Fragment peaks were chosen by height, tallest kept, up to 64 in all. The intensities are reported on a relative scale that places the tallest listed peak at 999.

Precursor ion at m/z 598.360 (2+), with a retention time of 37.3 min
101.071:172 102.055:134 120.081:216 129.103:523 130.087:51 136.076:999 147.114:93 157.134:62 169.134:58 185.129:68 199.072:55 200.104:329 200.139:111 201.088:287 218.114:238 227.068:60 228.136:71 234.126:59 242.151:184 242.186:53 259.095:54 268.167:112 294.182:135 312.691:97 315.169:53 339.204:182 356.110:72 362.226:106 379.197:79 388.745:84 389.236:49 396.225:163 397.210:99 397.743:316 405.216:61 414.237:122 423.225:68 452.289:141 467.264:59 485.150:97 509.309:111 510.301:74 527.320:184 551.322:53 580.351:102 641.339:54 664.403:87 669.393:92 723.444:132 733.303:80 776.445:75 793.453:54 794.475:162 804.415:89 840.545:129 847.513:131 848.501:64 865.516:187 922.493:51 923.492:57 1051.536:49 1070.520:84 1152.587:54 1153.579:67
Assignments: 218.114 [y2 +QA]; 669.393 [y7]; 228.136 [b2 +QV]; 315.169 [b3 +S]; 414.237 [b4 +V]; 527.320 [b5 +I]; 723.444 [b7 +PV]; 794.475 [b8 +A]; 865.516 [b9 +A]; 200.104 [y2-H2O]; 201.088 [y2-NH3]; 396.225 [b4-H2O]; 397.210 [b4-NH3]; 509.309 [b5-H2O]; 510.301 [b5-NH3]; 847.513 [b9-H2O]; 848.501 [b9-NH3]; 101.071 [a1]; 200.139 [a2]; 242.151 [int(VAA)]; 268.167 [int(PVA)]; 339.204 [int(PVAA)]; 452.289 [int(PVAAL)]; 580.351 [int(PVAALQ)]
Sequence: QVSVIPVAALQA, almost certain, 99%
Calculated monoisotopic mass: 1194.6972 Da
Share of listed intensity explained: 43%
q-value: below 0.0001

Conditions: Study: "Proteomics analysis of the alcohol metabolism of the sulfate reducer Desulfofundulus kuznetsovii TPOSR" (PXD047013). Sample origin: Desulfofundulus sp. TPOSR. Sample details: strain: TPOSR (DSM 110707); genome: GCF_011393055.1; material: cells; treatment: lactate (20 mM) as electron donor; time: mid-exponential phase. Digestion of the proteins employed trypsin. These are HCD spectra acquired on Orbitrap Exploris 480.